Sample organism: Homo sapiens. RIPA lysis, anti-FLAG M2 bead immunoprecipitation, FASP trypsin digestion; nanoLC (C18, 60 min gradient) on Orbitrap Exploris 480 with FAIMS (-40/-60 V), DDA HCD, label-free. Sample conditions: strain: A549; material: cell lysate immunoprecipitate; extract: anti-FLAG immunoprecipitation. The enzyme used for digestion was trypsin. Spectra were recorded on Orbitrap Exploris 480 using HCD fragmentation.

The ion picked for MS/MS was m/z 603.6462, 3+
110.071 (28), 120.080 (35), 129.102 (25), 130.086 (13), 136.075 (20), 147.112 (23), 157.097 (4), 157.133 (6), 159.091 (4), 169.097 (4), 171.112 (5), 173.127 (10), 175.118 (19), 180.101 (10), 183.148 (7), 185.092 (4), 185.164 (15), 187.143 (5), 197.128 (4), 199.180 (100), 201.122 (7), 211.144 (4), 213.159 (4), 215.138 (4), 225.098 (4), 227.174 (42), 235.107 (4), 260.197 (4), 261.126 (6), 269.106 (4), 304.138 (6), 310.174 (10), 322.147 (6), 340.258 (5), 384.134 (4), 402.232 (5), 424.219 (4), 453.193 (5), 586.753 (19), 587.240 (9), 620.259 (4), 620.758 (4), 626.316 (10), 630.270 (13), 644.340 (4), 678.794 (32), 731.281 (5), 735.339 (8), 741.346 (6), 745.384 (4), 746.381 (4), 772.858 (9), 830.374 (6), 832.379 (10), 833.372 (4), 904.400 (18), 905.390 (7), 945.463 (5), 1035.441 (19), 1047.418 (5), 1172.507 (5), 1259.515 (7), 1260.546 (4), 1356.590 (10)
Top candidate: LILLPSHMYDTTNYK
Confidence in the match: 0.90
PTMs: none
Chemical formula: C83H129N19O24S
Calculated monoisotopic mass: 1807.9179 Da
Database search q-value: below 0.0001
Protein match: Probable helicase senataxin (SETX, Q7Z333)
Residues: 221-235
Organism: Homo sapiens
Measured neutral mass: 1807.917 Da
Order taken from the database: none
Peak labels: 199.18 is a2 | 227.17 is b2 | 678.79 is y11++ | 110.07 is imm H | 129.10 is y1-H2O | 147.11 is y1 | 136.08 is imm Y | 1035.44 is y8 | 586.75 is y9++ | 904.40 is y7 | 130.09 is y1-NH3 | 630.27 is y10++ | 626.32 is y5 | 1356.59 is y11 | 310.17 is y2 | 735.34 is y12++ | 1259.52 is y10 | 183.15 is LP-CO internal | 741.35 is y6 | 322.15 is PSH internal | 304.14 is PSH-H2O internal | 1172.51 is y9 | 340.26 is b3 | 453.19 is PSHM internal | 731.28 is PSHMYD internal | 225.10 is SH internal | 424.22 is y3 | 185.09 is PS internal | 157.10 is PS-CO internal | 211.14 is LP internal | 269.11 is HM internal